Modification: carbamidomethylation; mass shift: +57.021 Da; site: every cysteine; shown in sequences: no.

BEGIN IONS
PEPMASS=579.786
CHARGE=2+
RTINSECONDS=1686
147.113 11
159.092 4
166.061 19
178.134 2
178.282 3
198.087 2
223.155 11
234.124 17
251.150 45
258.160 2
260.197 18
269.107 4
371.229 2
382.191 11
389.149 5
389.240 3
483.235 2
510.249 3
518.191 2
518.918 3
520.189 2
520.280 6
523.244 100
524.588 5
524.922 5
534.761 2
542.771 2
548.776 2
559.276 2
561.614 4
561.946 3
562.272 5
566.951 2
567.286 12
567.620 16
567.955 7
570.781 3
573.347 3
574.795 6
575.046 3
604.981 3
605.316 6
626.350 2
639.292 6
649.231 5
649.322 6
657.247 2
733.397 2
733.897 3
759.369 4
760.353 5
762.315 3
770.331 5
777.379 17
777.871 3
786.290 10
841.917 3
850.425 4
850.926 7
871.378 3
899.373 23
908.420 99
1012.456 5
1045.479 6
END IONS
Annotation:
523.244: y8^2
908.420: y7
251.150: b2
899.373: b7
260.197: y2
777.379: y6
382.191: b3
147.113: y1
223.155: a2
639.292: b5
1045.479: y8
520.280: y4
649.322: y5
770.331: b6
760.353: y6-17
389.149: int MQE
1012.456: b8
269.107: int HM
759.369: y6-18
570.781: precursor-18^2
871.378: a7
510.249: b4
389.240: y3
518.191: int QEME
371.229: y3-18
520.189: int MQEM
Candidate peptides:
1) IHMQEMELK (confident, 99%)
Modifications: none | Theoretical neutral mass: 1157.5573 Da | Explained intensity: 69% | Backbone bonds with an ion: 8 of 8 | Neutral mass: 1157.557 Da | Stretches of unproven order: none

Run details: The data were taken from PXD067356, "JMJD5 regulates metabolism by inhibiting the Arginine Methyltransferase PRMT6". Species listed for the study: Homo sapiens and Mus musculus. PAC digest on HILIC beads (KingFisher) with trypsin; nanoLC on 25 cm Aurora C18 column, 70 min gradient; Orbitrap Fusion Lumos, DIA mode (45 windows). Experimental condition: genotype: JMJD5 catalytically dead mutant. Digestion was done with trypsin. Measured on Orbitrap Fusion Lumos (HCD).